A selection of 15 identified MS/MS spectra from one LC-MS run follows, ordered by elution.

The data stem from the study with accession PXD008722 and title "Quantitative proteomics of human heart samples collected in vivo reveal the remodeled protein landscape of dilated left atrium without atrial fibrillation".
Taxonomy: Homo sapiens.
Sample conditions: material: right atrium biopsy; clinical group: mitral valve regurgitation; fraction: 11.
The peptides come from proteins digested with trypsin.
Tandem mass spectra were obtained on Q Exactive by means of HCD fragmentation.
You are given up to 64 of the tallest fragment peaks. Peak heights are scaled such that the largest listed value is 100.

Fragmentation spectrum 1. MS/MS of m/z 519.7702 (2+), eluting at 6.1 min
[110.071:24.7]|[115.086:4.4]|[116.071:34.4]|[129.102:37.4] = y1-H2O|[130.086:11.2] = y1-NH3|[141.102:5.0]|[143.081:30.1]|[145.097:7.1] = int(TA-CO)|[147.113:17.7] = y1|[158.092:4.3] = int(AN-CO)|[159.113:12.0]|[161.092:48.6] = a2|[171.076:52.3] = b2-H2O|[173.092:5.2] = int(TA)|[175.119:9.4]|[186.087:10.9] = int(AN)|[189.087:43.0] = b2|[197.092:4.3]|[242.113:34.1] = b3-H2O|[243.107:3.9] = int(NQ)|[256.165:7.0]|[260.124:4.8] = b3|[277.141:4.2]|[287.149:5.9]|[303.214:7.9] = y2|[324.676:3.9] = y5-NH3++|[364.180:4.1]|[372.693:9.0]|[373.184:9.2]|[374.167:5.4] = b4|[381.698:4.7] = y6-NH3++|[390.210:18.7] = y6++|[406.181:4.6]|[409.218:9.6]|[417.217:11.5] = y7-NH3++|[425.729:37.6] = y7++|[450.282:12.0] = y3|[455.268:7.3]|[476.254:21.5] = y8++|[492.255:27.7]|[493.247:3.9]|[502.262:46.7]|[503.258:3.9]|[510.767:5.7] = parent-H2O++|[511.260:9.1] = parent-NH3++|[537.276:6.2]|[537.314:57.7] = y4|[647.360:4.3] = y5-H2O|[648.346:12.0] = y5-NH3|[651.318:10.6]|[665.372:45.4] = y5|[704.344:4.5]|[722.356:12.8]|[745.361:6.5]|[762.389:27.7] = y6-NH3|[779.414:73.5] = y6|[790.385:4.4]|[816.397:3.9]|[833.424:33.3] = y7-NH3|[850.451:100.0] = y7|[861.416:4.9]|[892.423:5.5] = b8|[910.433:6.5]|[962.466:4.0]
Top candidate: STANQSFRK, secure, 99%
Observed mass: 1037.526 Da

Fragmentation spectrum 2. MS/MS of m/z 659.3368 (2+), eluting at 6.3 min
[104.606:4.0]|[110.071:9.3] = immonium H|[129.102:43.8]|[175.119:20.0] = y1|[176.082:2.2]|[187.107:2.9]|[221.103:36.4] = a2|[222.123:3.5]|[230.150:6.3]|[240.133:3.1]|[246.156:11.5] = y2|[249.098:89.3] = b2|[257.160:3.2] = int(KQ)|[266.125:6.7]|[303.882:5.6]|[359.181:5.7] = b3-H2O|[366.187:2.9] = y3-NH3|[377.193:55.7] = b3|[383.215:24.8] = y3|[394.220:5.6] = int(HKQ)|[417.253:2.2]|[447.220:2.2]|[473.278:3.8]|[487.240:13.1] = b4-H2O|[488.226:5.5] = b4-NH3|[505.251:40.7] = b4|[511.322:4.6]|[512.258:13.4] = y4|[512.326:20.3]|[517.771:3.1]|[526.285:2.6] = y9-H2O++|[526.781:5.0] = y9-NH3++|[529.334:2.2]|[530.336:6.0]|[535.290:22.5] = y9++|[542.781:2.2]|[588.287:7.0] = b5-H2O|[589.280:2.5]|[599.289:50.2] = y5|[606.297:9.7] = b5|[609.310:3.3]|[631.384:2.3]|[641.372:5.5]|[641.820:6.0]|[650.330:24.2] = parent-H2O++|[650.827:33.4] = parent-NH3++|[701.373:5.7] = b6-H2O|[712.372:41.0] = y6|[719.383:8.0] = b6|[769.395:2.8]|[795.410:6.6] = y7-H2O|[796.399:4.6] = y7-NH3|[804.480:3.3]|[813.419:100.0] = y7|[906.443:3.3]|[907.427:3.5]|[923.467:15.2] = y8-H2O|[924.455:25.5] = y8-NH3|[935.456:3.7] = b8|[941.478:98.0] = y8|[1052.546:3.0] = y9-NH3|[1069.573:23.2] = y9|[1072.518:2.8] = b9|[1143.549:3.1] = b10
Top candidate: [-17.0265]-QHKQTLSEHAR, secure, 99%
Observed mass: 1316.659 Da

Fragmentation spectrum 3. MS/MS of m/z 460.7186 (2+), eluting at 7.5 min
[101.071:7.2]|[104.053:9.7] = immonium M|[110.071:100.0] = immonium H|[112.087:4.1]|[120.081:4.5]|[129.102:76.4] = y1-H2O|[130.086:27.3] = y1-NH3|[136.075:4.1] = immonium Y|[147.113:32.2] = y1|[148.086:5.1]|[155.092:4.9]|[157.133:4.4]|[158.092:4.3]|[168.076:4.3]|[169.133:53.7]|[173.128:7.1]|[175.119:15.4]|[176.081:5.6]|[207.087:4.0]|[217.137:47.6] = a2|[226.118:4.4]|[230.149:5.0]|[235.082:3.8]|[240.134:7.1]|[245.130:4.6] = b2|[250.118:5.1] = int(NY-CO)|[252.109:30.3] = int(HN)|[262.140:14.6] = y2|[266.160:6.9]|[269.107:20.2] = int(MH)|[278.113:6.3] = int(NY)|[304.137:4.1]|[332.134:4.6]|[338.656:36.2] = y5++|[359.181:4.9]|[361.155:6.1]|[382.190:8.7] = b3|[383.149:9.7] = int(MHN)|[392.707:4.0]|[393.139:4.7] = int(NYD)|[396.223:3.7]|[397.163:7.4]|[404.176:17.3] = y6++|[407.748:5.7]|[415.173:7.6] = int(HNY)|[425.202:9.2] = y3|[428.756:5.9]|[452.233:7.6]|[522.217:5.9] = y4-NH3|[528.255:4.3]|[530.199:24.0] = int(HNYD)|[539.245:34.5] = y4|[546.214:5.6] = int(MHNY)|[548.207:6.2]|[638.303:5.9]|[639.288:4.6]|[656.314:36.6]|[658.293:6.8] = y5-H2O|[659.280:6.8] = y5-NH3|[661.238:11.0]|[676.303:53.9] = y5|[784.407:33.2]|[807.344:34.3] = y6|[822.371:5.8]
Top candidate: IMHNYDK, secure, 99%
Observed mass: 919.423 Da

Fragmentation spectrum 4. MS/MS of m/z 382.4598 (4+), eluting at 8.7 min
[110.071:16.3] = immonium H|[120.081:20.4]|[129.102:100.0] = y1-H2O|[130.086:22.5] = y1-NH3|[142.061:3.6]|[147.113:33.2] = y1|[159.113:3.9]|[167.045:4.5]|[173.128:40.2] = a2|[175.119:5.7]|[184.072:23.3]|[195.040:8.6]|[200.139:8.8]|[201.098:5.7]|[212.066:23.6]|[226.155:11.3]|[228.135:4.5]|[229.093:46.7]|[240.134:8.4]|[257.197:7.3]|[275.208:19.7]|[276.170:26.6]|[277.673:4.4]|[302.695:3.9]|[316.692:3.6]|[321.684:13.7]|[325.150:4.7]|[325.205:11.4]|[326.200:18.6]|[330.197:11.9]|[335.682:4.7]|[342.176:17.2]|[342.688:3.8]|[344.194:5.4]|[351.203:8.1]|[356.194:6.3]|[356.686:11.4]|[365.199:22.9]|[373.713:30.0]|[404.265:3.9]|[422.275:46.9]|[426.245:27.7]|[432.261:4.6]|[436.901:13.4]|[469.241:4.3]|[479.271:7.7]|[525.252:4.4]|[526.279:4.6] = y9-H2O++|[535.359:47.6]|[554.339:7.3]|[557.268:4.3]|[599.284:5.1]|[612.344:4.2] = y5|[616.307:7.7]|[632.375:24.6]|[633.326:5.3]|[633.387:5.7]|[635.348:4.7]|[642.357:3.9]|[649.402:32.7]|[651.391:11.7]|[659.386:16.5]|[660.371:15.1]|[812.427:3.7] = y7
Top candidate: SLEKEKEASHQLK, probable, 90%
Observed mass: 1525.810 Da

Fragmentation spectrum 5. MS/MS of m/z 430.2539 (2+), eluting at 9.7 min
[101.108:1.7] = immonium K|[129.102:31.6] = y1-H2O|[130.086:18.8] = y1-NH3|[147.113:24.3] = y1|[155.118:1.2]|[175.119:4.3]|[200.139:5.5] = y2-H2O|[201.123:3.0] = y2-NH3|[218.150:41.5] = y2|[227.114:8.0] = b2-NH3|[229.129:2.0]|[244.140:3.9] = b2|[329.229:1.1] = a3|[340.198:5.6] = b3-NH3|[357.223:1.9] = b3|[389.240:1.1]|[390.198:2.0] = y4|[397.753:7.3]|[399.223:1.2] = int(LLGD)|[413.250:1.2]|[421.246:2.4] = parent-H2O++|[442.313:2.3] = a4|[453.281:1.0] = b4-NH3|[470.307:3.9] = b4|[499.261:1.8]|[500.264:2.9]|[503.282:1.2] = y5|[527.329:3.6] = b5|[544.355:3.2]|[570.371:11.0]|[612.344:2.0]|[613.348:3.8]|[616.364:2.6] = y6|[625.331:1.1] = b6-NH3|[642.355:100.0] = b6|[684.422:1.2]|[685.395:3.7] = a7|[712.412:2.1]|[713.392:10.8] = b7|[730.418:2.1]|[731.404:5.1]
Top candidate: SRLLGDAK, secure, 99%
Observed mass: 858.493 Da

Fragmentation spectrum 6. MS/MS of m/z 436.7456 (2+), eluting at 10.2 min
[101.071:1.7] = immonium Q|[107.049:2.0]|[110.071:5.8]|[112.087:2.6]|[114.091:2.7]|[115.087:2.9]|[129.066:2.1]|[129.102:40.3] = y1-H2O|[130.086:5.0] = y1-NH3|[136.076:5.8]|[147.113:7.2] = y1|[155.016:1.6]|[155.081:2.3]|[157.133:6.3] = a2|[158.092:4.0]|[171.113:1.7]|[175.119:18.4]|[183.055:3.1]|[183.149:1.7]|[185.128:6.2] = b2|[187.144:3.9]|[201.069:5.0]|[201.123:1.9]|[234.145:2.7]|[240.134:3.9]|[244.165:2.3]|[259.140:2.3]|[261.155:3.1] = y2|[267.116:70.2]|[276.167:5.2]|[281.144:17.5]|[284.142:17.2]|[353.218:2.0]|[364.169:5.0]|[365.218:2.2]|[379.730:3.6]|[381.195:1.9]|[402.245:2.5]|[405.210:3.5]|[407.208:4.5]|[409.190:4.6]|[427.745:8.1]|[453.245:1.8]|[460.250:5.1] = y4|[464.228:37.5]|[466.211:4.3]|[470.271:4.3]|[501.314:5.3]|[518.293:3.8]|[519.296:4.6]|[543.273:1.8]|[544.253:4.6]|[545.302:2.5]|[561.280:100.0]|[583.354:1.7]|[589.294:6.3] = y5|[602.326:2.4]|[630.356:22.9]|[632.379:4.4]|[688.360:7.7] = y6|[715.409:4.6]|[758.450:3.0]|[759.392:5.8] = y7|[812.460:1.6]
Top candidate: IAVEAQNK, probable, 90%
Observed mass: 871.477 Da

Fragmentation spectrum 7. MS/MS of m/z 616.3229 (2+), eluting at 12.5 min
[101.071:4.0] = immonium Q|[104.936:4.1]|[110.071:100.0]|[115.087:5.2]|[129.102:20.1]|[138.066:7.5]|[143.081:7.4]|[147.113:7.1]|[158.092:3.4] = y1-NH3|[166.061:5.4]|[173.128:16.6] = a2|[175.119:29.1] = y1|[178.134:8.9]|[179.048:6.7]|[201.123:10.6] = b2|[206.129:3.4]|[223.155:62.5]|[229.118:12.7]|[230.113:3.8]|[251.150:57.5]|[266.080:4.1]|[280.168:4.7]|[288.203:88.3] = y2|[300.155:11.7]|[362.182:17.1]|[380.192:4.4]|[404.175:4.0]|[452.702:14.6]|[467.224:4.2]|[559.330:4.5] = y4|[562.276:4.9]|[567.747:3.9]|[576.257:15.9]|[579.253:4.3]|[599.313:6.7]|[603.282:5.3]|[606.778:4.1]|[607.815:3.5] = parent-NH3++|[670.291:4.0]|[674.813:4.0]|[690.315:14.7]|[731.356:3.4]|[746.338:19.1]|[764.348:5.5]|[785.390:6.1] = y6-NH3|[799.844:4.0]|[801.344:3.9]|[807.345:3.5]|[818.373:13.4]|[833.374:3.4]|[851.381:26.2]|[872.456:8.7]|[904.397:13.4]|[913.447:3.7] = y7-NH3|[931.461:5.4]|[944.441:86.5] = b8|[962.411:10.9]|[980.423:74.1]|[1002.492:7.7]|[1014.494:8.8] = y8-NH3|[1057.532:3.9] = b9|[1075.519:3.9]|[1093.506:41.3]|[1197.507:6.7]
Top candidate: SITQQDRDLR, probable, 90%
Observed mass: 1230.631 Da

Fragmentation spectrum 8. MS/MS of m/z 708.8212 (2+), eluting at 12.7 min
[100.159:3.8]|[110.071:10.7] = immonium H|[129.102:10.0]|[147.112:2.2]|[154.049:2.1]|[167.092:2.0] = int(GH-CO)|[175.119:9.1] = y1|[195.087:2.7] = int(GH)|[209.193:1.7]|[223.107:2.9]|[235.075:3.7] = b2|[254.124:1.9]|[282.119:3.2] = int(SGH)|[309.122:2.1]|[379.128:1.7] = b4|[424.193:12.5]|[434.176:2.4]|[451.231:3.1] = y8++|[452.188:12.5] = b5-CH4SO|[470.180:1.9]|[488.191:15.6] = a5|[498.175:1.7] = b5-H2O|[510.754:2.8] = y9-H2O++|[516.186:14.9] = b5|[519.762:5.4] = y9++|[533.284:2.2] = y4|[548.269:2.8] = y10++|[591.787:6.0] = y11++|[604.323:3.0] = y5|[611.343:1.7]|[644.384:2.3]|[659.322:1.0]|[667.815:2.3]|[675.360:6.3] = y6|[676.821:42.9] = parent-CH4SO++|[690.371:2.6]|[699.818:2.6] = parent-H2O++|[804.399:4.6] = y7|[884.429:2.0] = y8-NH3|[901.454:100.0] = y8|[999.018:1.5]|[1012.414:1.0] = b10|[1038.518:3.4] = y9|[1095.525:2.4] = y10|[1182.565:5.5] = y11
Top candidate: SM[+15.9949]SGHPEAAQMVR, secure, 99%
Observed mass: 1415.628 Da

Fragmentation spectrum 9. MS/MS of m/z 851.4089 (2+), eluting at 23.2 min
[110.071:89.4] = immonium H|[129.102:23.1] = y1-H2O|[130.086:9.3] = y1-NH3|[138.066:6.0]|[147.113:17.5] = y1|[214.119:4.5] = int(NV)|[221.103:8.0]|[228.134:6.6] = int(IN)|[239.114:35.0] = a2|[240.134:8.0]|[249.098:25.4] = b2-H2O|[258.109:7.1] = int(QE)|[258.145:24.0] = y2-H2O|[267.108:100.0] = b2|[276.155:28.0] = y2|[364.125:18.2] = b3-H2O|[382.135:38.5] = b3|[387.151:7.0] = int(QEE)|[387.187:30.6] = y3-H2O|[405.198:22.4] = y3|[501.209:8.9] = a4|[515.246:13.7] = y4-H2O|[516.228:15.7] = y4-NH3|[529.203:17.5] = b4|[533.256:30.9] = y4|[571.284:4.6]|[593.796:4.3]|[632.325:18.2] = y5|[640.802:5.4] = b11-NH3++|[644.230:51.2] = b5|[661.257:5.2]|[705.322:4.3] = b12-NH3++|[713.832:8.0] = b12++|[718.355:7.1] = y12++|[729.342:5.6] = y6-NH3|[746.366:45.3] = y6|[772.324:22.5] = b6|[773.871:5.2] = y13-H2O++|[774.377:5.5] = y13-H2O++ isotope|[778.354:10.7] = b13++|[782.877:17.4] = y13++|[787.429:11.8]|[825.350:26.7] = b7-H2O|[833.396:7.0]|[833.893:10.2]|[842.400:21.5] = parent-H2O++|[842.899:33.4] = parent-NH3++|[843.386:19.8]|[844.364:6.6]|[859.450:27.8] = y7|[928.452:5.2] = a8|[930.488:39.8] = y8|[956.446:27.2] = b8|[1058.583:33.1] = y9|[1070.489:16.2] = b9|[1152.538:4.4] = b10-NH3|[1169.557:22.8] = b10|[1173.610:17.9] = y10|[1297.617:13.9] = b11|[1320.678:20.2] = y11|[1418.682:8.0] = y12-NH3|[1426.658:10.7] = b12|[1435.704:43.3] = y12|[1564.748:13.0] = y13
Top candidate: HEDFDKAINVQEEK, secure, 99%
Observed mass: 1700.803 Da

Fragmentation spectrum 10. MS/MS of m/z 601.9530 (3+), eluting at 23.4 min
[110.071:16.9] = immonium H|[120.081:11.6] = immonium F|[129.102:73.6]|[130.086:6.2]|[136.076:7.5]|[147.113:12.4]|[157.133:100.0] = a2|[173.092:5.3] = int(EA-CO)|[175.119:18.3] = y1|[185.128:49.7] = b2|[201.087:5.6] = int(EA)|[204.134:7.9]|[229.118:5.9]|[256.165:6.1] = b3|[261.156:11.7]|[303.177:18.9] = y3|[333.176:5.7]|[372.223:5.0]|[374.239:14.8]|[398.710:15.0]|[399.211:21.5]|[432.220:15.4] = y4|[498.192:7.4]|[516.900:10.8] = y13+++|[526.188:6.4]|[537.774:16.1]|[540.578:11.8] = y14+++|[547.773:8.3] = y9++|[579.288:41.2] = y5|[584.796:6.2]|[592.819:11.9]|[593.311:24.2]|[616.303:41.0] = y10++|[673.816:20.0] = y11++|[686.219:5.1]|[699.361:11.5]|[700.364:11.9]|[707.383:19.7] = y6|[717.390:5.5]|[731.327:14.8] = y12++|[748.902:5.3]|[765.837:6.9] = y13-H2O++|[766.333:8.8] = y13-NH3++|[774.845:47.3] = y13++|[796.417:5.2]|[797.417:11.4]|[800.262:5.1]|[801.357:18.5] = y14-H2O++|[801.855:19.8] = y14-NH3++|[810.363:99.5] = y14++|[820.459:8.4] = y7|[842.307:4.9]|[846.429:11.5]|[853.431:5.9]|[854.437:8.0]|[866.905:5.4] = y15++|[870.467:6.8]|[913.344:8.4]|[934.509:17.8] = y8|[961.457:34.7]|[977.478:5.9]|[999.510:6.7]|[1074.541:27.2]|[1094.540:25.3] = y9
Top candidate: ALASDDHC[+57.0215]NLKFEAGR, secure, 99%
Observed mass: 1802.837 Da

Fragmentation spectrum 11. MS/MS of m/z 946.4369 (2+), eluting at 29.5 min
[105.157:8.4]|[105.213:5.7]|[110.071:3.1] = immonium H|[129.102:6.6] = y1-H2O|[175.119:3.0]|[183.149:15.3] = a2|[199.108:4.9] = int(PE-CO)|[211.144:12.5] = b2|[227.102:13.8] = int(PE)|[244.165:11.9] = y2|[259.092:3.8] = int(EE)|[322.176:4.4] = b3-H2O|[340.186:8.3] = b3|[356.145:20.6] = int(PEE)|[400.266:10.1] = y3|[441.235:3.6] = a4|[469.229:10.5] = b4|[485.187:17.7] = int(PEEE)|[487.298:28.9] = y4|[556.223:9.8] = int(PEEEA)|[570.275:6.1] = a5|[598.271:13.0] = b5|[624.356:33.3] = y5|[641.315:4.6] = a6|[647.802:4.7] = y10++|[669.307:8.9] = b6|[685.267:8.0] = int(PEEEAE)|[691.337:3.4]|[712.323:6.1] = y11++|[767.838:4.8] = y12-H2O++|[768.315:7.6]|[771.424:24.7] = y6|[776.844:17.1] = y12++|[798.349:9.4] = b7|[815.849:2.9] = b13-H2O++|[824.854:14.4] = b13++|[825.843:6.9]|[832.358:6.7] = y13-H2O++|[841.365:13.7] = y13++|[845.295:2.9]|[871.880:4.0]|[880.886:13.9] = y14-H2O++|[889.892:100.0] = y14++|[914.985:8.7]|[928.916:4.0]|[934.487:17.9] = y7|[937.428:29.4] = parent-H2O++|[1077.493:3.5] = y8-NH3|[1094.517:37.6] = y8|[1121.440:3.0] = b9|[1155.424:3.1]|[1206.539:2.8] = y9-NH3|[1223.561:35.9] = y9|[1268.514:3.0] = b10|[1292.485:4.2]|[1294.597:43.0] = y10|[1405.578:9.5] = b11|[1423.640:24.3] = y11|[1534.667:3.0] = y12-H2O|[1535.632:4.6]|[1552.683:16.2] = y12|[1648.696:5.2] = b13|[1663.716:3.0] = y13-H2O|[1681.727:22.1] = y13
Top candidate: LPEEEAEC[+57.0215]YFHSRPK, secure, 99%
Observed mass: 1890.859 Da

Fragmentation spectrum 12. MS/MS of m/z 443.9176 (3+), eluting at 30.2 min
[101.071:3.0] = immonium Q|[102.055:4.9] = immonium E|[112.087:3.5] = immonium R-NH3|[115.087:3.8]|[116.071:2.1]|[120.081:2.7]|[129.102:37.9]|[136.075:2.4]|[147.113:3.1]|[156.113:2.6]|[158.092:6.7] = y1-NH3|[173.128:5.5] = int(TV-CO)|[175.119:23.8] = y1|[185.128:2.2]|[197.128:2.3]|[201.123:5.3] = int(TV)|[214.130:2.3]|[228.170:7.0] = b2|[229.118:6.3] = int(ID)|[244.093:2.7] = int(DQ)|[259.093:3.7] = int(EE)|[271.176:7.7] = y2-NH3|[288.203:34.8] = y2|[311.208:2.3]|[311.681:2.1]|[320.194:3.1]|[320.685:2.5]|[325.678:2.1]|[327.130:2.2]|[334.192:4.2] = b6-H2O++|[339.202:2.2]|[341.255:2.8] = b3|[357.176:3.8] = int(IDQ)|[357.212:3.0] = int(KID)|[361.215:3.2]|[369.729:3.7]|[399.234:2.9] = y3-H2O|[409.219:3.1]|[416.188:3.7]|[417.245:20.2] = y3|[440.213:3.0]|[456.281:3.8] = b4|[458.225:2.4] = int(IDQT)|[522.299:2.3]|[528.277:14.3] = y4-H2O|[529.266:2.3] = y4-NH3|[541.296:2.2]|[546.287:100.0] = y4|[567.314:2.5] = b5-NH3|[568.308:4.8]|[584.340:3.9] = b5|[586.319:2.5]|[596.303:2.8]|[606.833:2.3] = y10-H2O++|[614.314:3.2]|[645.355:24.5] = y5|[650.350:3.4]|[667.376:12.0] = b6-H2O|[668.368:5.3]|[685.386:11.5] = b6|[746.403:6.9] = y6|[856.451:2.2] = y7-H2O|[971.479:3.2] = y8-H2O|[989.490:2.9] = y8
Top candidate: VKIDQTVEELR, probable, 95%
Observed mass: 1328.731 Da

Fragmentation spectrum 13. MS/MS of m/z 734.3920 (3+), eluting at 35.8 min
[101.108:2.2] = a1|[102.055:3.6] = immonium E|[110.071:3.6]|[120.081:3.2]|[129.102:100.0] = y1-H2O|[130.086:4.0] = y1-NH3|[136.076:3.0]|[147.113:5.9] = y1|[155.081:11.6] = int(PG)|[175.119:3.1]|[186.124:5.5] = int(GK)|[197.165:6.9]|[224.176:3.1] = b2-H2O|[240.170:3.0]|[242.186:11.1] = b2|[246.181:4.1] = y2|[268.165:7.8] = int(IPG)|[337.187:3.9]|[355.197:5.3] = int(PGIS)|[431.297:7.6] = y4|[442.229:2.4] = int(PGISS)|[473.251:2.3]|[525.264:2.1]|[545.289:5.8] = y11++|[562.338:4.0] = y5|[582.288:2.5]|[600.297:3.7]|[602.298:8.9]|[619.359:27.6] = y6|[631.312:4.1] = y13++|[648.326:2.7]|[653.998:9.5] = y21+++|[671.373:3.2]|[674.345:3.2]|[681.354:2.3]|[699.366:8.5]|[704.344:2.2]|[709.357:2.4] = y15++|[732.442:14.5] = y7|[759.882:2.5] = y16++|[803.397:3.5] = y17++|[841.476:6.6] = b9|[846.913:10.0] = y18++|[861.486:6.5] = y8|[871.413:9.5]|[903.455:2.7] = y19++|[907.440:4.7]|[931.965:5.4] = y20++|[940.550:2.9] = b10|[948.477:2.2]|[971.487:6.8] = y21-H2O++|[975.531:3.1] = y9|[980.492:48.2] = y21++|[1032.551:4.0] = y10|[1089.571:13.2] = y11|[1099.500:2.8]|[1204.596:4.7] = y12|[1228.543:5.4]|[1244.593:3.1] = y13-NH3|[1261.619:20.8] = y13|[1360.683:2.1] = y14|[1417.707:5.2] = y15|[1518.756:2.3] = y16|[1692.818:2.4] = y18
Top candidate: KIPGISSTGVGDGGNELGMGKVK, secure, 99%
Observed mass: 2200.154 Da

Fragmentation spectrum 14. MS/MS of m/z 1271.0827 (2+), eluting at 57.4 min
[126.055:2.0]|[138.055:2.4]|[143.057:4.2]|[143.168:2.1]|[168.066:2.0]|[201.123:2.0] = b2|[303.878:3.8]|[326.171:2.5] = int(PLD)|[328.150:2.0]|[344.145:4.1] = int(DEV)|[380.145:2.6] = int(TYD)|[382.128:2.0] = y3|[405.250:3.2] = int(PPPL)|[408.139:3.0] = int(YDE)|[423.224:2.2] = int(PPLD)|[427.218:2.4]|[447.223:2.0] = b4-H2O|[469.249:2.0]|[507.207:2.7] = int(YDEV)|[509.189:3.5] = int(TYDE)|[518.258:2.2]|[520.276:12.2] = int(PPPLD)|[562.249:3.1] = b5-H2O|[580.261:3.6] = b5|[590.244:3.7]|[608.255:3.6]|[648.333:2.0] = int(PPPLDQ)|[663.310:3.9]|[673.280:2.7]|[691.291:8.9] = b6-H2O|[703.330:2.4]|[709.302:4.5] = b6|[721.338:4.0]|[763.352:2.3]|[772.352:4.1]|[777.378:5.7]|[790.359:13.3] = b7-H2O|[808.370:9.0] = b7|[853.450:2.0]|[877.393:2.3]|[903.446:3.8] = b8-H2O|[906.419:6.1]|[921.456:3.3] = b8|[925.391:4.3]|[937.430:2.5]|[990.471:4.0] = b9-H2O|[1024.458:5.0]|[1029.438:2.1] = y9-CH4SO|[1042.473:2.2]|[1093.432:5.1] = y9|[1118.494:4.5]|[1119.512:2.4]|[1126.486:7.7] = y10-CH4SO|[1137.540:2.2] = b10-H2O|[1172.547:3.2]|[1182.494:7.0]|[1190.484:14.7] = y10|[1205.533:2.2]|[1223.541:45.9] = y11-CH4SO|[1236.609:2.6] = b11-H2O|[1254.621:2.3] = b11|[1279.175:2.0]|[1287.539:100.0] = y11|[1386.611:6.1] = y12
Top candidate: SLTYDEVISFVPPPLDQEEM[+15.9949]ES, probable, 90%
Observed mass: 2540.151 Da

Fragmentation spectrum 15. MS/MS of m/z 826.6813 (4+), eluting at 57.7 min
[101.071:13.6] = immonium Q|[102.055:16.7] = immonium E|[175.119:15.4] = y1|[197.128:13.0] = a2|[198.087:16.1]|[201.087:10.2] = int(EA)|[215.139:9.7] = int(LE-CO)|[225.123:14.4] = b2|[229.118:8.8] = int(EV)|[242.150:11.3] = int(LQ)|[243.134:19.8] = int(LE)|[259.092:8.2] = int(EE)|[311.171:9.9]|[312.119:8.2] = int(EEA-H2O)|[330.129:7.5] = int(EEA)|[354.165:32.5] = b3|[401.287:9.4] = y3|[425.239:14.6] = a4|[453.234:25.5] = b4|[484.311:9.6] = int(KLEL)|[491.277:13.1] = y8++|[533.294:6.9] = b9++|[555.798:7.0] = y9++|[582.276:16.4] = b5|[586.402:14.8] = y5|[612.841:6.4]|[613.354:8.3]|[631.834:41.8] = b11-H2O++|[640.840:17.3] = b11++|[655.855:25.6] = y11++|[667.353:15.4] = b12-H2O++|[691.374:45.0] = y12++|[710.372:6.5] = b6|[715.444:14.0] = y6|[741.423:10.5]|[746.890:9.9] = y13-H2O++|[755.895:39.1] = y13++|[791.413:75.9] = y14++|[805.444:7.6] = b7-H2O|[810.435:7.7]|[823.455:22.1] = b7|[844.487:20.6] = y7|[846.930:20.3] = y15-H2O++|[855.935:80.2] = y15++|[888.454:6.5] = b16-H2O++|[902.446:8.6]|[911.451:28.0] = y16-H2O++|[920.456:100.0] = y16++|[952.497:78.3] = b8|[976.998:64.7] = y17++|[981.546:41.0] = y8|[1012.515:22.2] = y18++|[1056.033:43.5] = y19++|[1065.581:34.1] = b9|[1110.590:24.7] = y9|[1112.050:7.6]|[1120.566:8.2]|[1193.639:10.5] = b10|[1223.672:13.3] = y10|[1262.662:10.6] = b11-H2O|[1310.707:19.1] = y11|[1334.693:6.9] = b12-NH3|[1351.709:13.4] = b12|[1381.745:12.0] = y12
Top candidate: [-17.0265]-QLEVEKLELQSALEEAEASLEHEEGKILR, secure, 99%
Observed mass: 3302.696 Da